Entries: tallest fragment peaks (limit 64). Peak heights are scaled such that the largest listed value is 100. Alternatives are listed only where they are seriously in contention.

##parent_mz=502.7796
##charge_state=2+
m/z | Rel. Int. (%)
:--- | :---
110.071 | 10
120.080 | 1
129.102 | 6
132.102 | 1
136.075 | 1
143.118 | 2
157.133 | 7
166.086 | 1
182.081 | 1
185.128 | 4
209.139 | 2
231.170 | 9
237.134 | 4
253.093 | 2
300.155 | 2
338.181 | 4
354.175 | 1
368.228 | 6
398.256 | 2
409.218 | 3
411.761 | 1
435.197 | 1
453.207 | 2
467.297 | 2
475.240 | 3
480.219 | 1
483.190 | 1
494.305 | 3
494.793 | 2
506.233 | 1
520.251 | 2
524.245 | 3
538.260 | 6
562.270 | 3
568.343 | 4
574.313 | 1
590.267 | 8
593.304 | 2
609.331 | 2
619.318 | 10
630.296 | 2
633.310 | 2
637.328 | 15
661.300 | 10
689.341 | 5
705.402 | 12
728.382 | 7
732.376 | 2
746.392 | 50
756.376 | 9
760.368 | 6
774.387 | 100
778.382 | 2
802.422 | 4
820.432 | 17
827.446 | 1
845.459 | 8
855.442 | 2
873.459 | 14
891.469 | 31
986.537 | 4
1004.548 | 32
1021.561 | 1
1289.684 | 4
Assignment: LADHTVHVL
Reliability: secure, 99%
Molecular formula: C45H73N13O13; Precursor error: -0.4 ppm; Matched intensity: 80%; Bond coverage: 8 of 8
Fragment annotation: 110.07 (imm H); 132.10 (y1); 157.13 (a2); 185.13 (b2); 209.14 (int VH-28); 231.17 (y2); 237.13 (int VH); 253.09 (int DH); 300.16 (b3); 338.18 (int HTV); 368.23 (y3); 453.21 (int DHTV); 467.30 (y4); 475.24 (int HTVH); 520.25 (b5-18); 538.26 (b5); 568.34 (y5); 609.33 (a6); 619.32 (b6-18); 637.33 (b6); 705.40 (y6); 746.39 (a7); 756.38 (b7-18); 774.39 (b7); 802.42 (y7-18); 820.43 (y7); 845.46 (a8); 855.44 (b8-18); 873.46 (b8); 891.47 (y8); 1004.55 (p)

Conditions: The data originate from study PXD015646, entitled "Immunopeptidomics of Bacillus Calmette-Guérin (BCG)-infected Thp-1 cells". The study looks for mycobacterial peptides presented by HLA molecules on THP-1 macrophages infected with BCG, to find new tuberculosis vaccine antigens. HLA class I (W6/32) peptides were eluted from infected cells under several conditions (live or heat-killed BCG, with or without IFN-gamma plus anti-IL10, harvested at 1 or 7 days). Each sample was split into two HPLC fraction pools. Sample details: organism: Homo sapiens infected with Mycobacterium bovis BCG; strain: THP-1; material: macrophage-like cells (PMA-differentiated); treatment: infection with BCG-GFP; extract: HLA class I-bound peptides (W6/32 immunoprecipitation); fraction: pooled odd HPLC fractions. The spectra come from peptides that were not subjected to protease digestion. The spectra were recorded on Orbitrap Fusion Lumos.